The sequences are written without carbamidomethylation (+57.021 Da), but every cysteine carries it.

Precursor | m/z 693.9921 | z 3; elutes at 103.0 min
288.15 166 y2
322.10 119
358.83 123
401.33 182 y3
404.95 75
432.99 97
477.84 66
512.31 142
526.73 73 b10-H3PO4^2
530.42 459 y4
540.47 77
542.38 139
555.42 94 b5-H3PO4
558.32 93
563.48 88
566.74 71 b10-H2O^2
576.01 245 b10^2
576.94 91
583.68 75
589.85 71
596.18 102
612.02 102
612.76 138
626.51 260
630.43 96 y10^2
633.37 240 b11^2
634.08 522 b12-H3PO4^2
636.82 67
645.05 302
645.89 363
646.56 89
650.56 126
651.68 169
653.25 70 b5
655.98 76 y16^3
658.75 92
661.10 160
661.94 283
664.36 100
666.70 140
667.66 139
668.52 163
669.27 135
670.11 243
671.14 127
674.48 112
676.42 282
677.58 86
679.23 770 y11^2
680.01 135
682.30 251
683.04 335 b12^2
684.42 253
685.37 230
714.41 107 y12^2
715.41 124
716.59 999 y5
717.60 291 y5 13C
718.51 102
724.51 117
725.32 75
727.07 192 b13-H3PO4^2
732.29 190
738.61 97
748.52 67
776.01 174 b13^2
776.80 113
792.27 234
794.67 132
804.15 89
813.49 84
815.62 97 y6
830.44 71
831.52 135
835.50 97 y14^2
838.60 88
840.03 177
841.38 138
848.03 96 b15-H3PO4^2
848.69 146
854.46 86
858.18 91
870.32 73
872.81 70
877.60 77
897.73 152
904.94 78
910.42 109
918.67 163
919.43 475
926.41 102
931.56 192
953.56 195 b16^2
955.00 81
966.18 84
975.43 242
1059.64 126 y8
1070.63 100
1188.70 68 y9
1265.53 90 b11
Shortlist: {"DS[Phospho]KLEAPAEEDVWEILR": 0.99}
Mods: phosphorylation on S2
Calculated monoisotopic mass: 2078.9562 Da
Share of listed intensity explained: 37%
Cleavages seen: 14 of 16
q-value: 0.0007
Measured neutral mass: 2078.954 Da
Residues whose order the peaks leave open: S2-K3, L4-E5

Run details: Source species: Mus musculus. The protease used was trypsin. Fragmentation method: CID. MS2 resolution: low (0.5 m/z tolerance).